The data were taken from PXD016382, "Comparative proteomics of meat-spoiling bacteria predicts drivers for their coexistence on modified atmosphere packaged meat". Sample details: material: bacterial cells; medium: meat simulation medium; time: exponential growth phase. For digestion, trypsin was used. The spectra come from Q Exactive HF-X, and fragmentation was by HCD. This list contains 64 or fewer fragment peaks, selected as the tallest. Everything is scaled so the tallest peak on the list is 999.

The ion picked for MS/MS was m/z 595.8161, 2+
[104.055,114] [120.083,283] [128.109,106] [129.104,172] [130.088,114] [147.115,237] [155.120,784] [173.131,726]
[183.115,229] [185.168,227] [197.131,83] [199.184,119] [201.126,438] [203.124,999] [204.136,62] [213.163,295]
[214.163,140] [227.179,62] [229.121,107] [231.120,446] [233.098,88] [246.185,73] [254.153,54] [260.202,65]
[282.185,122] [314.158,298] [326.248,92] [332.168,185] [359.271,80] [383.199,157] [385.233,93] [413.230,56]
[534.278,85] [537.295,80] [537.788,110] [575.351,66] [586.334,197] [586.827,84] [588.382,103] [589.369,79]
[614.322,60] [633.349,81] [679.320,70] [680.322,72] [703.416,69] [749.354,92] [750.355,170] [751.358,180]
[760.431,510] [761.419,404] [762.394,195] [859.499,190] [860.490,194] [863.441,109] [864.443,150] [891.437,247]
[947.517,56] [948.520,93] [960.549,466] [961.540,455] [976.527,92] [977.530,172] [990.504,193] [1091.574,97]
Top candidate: VTVEEVNAAMK 0.99
Calculated mass: 1189.6013 Da
Precursor mass error: +13.7 ppm
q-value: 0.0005
Neutral mass: 1189.618 Da
Residues the ladder does not order: V1-T2, N7-M10
Fragment ions: 147.115 y1; 534.278 y5; 633.349 y6; 762.394 y7; 891.437 y8; 990.504 y9; 201.126 b2; 129.104 y1-H2O; 130.088 y1-NH3; 332.168 y3-NH3; 183.115 b2-H2O; 282.185 b3-H2O; 173.131 a2; 104.055 immonium M